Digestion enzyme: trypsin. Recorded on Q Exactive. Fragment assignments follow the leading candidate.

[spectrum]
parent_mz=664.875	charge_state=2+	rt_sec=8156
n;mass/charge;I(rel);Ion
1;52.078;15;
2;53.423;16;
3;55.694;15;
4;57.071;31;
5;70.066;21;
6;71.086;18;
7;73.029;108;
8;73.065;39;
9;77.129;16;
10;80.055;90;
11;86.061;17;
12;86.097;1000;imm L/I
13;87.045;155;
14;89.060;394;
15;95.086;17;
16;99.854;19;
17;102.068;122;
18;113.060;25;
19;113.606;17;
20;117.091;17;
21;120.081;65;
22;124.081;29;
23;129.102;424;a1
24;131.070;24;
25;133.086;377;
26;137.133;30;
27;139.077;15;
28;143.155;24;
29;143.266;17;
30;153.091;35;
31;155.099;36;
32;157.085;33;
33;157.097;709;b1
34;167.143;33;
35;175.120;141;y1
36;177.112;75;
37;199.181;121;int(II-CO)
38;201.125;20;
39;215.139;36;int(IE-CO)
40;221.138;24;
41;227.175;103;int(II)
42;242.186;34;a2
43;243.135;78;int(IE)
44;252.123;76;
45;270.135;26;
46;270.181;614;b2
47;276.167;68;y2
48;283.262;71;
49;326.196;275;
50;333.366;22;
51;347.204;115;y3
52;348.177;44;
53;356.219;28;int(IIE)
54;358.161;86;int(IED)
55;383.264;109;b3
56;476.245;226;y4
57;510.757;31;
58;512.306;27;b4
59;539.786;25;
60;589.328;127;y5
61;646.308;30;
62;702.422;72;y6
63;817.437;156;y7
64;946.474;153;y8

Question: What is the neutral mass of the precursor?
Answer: 1327.735 Da, calculated as (m/z − 1.00728) × 2.

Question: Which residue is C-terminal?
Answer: Arginine, i.e. R.

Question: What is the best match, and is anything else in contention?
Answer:
- [Carbamyl]-IIIEDLLEATR | 90%

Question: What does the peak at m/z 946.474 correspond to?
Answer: m/z 946.474 = y8; the last 8 residues (EDLLEATR), charge 1+.

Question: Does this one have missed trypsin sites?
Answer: Count: 0.